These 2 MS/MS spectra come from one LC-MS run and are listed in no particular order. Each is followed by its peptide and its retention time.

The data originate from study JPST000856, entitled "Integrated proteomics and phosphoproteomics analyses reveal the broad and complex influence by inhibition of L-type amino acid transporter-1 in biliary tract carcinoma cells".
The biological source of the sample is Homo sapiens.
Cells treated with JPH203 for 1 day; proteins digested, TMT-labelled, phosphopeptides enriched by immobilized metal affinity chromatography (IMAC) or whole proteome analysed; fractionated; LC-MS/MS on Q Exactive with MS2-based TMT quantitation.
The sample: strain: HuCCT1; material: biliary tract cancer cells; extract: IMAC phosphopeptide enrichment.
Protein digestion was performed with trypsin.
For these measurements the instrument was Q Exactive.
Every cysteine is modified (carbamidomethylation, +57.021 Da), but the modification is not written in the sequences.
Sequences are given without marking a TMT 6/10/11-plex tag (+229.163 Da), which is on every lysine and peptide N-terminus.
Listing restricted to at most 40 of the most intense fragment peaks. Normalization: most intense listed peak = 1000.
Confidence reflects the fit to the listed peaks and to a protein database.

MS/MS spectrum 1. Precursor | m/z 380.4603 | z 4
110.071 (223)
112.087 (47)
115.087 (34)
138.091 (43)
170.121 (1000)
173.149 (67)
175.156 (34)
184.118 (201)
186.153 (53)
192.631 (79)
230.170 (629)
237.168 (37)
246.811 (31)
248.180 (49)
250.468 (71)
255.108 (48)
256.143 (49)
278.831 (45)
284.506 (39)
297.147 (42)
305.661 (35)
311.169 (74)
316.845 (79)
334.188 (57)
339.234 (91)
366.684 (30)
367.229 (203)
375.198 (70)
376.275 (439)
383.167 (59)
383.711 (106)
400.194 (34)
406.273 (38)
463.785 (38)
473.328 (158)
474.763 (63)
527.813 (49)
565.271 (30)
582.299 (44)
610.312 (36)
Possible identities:
1. HQDRLS(ph)PK	near certain, 99%
Labelled peaks: y1 (376.275); y2 (473.328); y2(2+) (237.168); b1 (367.229); b1(2+) (184.118); b3 (610.312); b3(2+) (305.661); b4(2+) (383.711); b4(3+) (256.143); y5-98(2+) (406.273); y6-98(2+) (463.785); y7-98(2+) (527.813); b3-17(2+) (297.147); b4-17(2+) (375.198); b6-98(2+) (474.763); a1 (339.234); int. QDR (400.194); imm. H (110.071); imm. R-17 (112.087); cleaved tag (230.170)
RT: 36.5 min

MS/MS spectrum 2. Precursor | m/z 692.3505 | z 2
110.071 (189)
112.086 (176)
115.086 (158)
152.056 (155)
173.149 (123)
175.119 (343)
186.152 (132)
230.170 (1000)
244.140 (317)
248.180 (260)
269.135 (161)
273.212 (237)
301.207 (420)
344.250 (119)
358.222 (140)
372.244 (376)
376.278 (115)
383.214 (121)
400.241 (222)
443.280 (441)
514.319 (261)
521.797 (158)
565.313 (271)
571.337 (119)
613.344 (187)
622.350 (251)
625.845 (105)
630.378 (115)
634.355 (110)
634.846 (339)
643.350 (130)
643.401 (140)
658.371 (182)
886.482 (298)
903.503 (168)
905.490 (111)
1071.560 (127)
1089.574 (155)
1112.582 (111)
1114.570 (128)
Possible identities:
1. AAAAGSLDRS(ph)R	near certain, 99%
Labelled peaks: y1 (175.119); b1 (301.207); b2 (372.244); b3 (443.280); b4 (514.319); b5 (571.337); b6 (658.371); b8 (886.482); b9(2+) (521.797); y2-98 (244.140); y3-98 (400.241); a1 (273.212); a2 (344.250); a6 (630.378); imm. R-17 (112.086); cleaved tag (230.170)
RT: 37.4 min